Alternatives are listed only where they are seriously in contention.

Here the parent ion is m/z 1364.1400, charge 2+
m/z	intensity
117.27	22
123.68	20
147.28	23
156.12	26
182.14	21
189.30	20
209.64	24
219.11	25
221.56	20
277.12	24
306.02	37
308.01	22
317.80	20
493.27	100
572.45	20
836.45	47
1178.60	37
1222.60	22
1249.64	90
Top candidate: AFEEQLQSWC[Carbamidomethyl]QAAGEGVTLEFAQK, 60%
Precursor neutral mass: 2726.265 Da
Peaks accounted for:
493.27: y4
1249.64: y12
836.45: y7
1178.60: y11
219.11: b2
277.12: FE internal

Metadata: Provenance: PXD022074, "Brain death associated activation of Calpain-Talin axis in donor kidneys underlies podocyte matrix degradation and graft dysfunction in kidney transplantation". The biological source of the sample is Homo sapiens. Experimental condition: run type: fraction series; material: kidney cortex biopsy, pooled; fraction: gel slice 14. Proteolysis: trypsin. Tandem mass spectra were obtained on Q Exactive HF.